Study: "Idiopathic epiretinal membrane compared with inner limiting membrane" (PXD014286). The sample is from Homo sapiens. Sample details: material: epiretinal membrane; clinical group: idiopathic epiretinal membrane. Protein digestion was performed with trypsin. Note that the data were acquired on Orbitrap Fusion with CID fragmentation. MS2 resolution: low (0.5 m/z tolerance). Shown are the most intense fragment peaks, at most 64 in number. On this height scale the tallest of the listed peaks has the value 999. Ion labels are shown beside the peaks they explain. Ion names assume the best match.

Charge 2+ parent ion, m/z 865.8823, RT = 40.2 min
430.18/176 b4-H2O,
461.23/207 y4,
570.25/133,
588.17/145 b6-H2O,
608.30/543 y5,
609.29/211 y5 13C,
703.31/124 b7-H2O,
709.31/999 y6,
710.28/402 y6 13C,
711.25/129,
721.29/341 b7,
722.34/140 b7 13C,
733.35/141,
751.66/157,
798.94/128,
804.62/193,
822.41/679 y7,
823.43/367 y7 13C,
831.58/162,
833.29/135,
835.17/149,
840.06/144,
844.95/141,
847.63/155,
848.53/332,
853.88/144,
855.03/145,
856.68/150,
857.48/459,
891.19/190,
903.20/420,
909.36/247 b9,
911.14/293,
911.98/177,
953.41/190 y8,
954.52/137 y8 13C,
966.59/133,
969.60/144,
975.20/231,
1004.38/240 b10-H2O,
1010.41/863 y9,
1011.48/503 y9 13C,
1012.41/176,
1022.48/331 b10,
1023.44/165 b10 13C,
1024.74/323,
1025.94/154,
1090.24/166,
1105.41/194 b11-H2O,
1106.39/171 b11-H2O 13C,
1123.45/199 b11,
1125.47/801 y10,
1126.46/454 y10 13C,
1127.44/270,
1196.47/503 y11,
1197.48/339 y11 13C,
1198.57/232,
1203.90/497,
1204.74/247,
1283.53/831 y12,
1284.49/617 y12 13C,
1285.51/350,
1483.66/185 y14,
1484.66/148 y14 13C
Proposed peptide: SC[Carbamidomethyl]SLSADGMLTFC[Carbamidomethyl]GPK 99%
Modifications: carbamidomethylation on C2 and carbamidomethylation on C13; Elemental formula: C71H115N19O25S3; Calculated monoisotopic mass: 1729.7474 Da; Precursor mass error: +1.5 ppm; Share of listed intensity explained: 62%; Cleavages seen: 10 of 15; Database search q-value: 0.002; Precursor neutral mass: 1729.750 Da; Termini: one end was not made by the enzyme